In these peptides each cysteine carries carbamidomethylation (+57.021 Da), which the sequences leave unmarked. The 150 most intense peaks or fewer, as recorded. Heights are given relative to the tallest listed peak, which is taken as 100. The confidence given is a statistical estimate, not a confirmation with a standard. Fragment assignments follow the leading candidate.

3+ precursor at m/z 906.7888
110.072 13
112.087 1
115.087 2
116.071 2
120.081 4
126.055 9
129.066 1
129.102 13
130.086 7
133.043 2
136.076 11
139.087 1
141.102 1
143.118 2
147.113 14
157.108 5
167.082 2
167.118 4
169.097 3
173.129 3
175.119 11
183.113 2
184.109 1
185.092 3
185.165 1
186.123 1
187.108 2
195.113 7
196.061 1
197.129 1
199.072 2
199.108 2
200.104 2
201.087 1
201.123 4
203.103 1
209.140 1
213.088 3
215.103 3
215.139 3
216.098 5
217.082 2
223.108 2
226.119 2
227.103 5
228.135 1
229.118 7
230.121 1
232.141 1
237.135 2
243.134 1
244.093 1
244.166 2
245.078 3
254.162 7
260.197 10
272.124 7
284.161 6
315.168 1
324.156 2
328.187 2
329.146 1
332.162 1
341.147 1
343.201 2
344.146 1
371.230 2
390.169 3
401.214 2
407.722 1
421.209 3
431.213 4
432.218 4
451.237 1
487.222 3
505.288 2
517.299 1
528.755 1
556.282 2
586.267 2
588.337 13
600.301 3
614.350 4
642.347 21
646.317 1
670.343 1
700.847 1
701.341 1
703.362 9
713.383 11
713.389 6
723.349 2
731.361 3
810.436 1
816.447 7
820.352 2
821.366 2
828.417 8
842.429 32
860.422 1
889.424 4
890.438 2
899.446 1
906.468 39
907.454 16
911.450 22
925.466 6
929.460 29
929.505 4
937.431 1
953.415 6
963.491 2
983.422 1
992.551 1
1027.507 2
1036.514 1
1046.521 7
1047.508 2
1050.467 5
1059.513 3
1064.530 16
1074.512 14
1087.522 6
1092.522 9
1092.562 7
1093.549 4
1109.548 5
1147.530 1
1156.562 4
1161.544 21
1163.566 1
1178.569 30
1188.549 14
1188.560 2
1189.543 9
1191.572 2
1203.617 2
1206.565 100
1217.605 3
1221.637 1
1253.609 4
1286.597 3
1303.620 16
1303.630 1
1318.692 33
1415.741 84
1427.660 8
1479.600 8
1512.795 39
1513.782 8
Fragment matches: [(147.113, "y1"), (260.197, "y2"), (517.299, "y4"), (588.337, "y5"), (703.362, "y6"), (816.447, "y7"), (1221.637, "y10"), (1318.692, "y11"), (1415.741, "y12"), (1512.795, "y13"), (254.162, "b2"), (505.288, "b5"), (642.347, "b6"), (713.383, "b7"), (842.429, "b8"), (929.460, "b9"), (1092.522, "b10"), (1206.565, "b11"), (1303.620, "b12"), (129.102, "y1-H2O"), (130.086, "y1-NH3"), (371.230, "y3-H2O"), (1203.617, "y10-H2O"), (237.135, "b2-NH3"), (911.450, "b9-H2O"), (1074.512, "b10-H2O"), (1188.560, "b11-H2O"), (1286.597, "b12-NH3"), (1156.562, "b21-H2O++"), (614.350, "a6"), (1064.530, "a10"), (1178.569, "a11"), (167.118, "internal-PP-CO"), (195.113, "internal-PP"), (199.072, "internal-ES-H2O"), (199.108, "internal-PE-CO"), (200.104, "internal-AQ"), (201.087, "internal-AE"), (201.123, "internal-LD-CO"), (215.139, "internal-EL-CO"), (217.082, "internal-ES"), (227.103, "internal-PE"), (229.118, "internal-LD"), (243.134, "internal-EL"), (324.156, "internal-PPE"), (329.146, "internal-AQE"), (390.169, "internal-PEY"), (421.209, "internal-PPPE"), (487.222, "internal-PPEY"), (600.301, "internal-PPEYL"), (713.389, "internal-PPEYLL"), (731.361, "internal-PEYLLD"), (110.072, "immonium H"), (112.087, "immonium R-NH3"), (136.076, "immonium Y"), (230.121, "internal-LD 13C")]
ID: RPPPGHAESYNPPPEYLLDAQELK
Chance of being right: 99%
Calculated mass: 2717.3449 Da | Mass error: -0.1 ppm | Explained intensity: 65% | Bond coverage: 17 of 23 | Protein match: Ribosome biogenesis protein BOP1 homolog (LOC118267906, A0A9R0ETG4) | Position in protein: 369-392 | Measured neutral mass: 2717.345 Da

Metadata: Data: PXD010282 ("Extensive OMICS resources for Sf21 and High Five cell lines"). The study covers Spodoptera frugiperda and Trichoplusia ni. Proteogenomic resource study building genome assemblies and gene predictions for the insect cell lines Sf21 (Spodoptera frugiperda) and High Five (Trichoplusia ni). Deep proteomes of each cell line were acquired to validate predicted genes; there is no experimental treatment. Experimental condition: strain: Sf21; material: cells; extract: tryptic peptides, high pH reversed-phase prefractionated; method: MaxQuant Andromeda peak list, HCD FTMS. Protease used: trypsin. These are deconvoluted peaks, so an ion of higher charge, the precursor included, can appear at its 1+ m/z.